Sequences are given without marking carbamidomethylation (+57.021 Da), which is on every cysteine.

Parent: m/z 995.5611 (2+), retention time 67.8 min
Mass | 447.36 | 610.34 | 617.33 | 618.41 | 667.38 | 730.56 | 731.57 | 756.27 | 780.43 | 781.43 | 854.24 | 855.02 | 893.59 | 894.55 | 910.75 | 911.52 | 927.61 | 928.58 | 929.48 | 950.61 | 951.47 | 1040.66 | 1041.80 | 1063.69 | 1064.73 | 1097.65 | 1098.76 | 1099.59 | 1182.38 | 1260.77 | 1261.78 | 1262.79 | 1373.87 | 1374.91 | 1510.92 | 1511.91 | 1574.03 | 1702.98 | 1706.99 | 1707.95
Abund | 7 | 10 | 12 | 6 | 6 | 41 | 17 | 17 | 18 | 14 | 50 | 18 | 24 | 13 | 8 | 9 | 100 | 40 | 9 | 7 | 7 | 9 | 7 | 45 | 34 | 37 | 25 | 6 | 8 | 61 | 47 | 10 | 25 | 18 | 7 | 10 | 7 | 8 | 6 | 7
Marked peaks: 927.61: y8, 1040.66: y9, 1097.65: y10, 1260.77: y11, 1373.87: y12, 1510.92: y13, 756.27: y13(2+), 1706.99: y15, 854.24: y15(2+), 910.75: y16(2+), 617.33: b6, 730.56: b7, 893.59: b8, 950.61: b9, 1063.69: b10, 1574.03: b15, 1702.98: b16, 618.41: b6+i, 731.57: b7+i, 894.55: b8+i, 928.58: y8+i, 1041.80: y9+i, 1064.73: b10+i, 1098.76: y10+i, 1261.78: y11+i, 1374.91: y12+i, 1707.95: y15+i
First choice: GILPVHLYGLPANLDEIR
Confidence in the match: 0.99
Molecular formula: C92H148N24O25 | Monoisotopic mass: 1989.1047 Da | Precursor mass error: +1.5 ppm | Backbone bonds with an ion: 10 of 17 | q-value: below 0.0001 | Order not shown by the fragments: G1-I2, P4-V5, P11-D15, I17-R18

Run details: Species: Cutibacterium granulosum DSM 20700. Digestion protease: trypsin. MS/MS on Orbitrap Fusion Lumos, fragmentation by CID. MS2 resolution: low (0.5 m/z tolerance).